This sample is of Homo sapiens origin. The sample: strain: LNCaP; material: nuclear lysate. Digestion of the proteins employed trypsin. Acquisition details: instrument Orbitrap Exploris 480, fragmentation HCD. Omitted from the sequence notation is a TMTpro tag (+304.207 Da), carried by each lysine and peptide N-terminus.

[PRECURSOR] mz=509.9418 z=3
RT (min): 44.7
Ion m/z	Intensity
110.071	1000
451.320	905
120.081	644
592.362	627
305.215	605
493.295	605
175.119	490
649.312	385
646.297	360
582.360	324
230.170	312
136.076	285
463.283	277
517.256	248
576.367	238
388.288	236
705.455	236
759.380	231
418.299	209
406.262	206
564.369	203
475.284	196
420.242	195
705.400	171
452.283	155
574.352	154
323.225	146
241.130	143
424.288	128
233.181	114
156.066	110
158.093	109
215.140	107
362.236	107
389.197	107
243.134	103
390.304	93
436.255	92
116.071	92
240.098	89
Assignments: y1+ +R (175.119); b1+ +T (406.262); b2+ +S (493.295); b3+ +V (592.362); y1-NH3+ (158.093); y3-CH4SO+ (389.197); y4-CH4SO+ (517.256); y5-CH4SO+ (646.297); y6-CH4SO+ (759.380); b2-H2O+ (475.284); b3-H2O+ (574.352); a3+ (564.369); cleaved tag (305.215)
Sequence: TSVLLEQM(+15.99)MR (moderate, 70%); TSVLLEQMM(+15.99)R (very weak, 30%)
Positional isomers that this scan does not fully resolve.
Taxon: Homo sapiens